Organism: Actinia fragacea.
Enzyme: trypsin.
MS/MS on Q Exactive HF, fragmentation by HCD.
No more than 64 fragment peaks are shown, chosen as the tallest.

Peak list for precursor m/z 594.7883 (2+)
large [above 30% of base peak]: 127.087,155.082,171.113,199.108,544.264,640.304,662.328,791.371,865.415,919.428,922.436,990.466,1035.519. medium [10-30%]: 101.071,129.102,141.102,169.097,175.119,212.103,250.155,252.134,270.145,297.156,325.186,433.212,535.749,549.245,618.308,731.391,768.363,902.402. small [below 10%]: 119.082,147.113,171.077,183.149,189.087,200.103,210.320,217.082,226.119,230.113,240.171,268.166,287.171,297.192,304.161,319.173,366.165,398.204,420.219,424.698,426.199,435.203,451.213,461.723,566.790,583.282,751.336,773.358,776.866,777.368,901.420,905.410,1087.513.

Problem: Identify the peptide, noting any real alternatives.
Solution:
- TPAQELNMER (very strong, 99%)

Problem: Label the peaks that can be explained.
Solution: 175.119 is y1, 304.161 is y2, 435.203 is y3, 549.245 is y4, 662.328 is y5, 791.371 is y6, 919.428 is y7, 990.466 is y8, 1087.513 is y9, 544.264 is y9(2+), 199.108 is b2, 270.145 is b3, 398.204 is b4, 773.358 is y6-18, 901.420 is y7-18, 902.402 is y7-17, 451.213 is y7-18(2+), 535.749 is y9-17(2+), 252.134 is b3-18, 171.113 is a2, 141.102 is int. PA-28, 169.097 is int. PA, 200.103 is int. AQ, 297.156 is int. PAQ, 426.199 is int. PAQE, 101.071 is immonium Q

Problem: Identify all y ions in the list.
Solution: y1, y2, y3, y4, y5, y6, y7, y8 and y9.

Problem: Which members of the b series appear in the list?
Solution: b2, b3 and b4.